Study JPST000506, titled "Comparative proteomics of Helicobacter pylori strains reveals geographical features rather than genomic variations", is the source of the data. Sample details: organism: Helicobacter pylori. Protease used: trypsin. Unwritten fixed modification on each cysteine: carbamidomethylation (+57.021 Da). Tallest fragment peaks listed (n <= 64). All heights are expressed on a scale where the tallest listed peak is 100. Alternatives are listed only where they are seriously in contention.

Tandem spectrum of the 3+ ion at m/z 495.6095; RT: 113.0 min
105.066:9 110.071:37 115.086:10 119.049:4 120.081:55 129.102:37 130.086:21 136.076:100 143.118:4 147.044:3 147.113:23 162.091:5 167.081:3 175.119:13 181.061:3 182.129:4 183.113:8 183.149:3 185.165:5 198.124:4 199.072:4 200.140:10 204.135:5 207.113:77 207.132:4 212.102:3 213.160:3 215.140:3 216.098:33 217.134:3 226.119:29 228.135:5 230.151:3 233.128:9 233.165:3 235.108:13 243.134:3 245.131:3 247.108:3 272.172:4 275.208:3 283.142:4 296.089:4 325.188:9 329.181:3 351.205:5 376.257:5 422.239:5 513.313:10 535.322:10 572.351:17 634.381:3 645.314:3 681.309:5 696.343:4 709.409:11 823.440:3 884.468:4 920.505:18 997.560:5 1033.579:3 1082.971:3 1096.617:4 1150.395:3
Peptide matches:
* YPQVLEEIHTKK: high, 99%
Elemental formula: C68H109N17O20
Backbone bonds with an ion: 7 of 11
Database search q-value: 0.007
Measured neutral mass: 1483.807 Da
Order not fixed by the main ion series: Y1-Q3, E6-I8
Interpreted peaks: immonium H = 110.07 | y1-H2O = 129.10 | y1-NH3 = 130.09 | immonium Y = 136.08 | y1 = 147.11 | a2 = 233.13 | y2 = 275.21 | int PQV = 325.19 | y3 = 376.26 | y4 = 513.31 | y7 = 884.47 | y8 = 997.56 | y9 = 1096.62